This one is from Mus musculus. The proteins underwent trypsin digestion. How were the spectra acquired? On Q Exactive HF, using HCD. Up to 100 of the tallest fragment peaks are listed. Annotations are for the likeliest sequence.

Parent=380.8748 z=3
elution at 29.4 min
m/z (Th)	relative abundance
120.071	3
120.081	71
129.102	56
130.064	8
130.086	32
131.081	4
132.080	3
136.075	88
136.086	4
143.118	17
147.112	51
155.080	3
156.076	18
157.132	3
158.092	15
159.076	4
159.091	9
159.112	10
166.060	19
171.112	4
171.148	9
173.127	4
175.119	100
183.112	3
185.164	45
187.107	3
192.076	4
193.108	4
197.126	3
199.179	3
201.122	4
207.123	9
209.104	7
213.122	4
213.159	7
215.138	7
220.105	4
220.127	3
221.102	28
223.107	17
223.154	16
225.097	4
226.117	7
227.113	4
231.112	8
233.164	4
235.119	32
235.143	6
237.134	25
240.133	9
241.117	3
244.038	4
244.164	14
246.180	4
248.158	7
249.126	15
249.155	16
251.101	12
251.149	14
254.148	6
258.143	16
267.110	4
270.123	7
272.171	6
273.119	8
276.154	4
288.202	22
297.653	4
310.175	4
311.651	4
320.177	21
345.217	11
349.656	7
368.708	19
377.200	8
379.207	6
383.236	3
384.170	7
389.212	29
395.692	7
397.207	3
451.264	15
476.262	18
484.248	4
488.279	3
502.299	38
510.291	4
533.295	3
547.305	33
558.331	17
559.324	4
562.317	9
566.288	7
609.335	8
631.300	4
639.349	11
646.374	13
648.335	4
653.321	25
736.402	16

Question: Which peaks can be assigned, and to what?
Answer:
175.119  y1 +R
389.212  y3 +VD
502.299  y4 +L
639.349  y5 +H
320.177  y5++
736.402  y6 +P
368.708  y6++
258.143  b2 +KE
158.092  y1-NH3
273.119  y2-NH3
240.133  b2-H2O
241.117  b2-NH3
484.248  b4-H2O
311.651  b5-NH3++
120.081  Imm-F

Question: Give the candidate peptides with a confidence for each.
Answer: KEFPHLVDR [99%]